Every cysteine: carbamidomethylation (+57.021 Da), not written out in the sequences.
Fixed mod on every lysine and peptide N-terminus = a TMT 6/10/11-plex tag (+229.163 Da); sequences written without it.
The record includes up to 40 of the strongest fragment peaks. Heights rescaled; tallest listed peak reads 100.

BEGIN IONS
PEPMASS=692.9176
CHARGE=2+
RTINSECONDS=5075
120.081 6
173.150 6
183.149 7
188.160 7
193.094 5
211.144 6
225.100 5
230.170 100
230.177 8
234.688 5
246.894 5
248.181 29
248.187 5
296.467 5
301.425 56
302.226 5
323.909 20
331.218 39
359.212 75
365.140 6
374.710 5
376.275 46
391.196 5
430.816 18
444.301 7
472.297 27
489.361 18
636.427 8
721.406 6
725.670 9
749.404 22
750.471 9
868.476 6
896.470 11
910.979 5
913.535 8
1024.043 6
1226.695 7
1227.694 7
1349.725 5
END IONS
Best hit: EIYNFLK
Match confidence: 0.99
Formula: C61[13C]8H107N11[15N]2O16 | Calculated mass: 1383.8168 Da | Precursor mass error: +2.8 ppm | Share of listed intensity explained: 62% | Bond coverage: 6 of 6 | Species: Mus musculus
Annotated peaks: y1 = 376.275; y2 = 489.361; y3 = 636.427; y4 = 750.471; y5 = 913.535; b1 = 359.212; b2 = 472.297; b4 = 749.404; b5 = 896.470; a1 = 331.218; a2 = 444.301; a4 = 721.406; a5 = 868.476; int. IYN = 391.196; immonium F = 120.081; cleaved tag = 230.170

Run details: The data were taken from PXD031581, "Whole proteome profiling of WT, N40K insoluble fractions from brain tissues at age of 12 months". Organism of origin: Mus musculus. The sample: run type: fraction series; material: hippocampus; time: 12 months of age; extract: RIPA-insoluble fraction (8 M urea, 2% SDS); tmt mix: wild type and N40K transgenic; fraction: 25. For digestion, trypsin was used. The mass spectrometer used was Q Exactive HF, with HCD as the fragmentation method.